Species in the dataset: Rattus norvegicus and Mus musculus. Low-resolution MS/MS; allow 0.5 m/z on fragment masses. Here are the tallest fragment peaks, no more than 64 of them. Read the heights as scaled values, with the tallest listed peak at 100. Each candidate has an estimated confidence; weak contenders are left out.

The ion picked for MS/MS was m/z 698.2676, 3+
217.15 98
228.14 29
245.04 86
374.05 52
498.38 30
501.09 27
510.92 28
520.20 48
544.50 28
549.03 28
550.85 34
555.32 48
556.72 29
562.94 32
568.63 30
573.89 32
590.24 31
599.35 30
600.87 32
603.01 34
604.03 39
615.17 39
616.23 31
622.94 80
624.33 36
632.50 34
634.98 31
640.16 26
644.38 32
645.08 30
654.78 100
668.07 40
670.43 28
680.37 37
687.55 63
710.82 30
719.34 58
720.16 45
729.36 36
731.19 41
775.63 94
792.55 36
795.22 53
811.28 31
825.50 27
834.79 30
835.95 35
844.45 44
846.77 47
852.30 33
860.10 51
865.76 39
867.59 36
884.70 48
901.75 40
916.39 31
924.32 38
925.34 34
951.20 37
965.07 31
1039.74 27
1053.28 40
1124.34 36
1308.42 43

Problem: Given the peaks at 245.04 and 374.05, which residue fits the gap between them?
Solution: The observed gap, 129.01, agrees with the residue mass of glutamate (E), 129.04.

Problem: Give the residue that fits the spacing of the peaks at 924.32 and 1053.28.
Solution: The residue mass of glutamate (E) is 129.04, which matches the gap of 128.96.

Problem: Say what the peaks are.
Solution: b(2) (245.04), b(3) (374.05), y(4) (520.20), y(13)-H2O+++ or y(13)-NH3+++ (544.50), y(9)++ (562.94), b(11)-H3PO4++ (600.87), y(6) (795.22), b(15)++ (916.39), y(7) (924.32), y(8) (1053.28), y(9) (1124.34)

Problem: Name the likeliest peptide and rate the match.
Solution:
  DEEALEDS[+79.9663]AEEKM[+15.9949]EESR	99%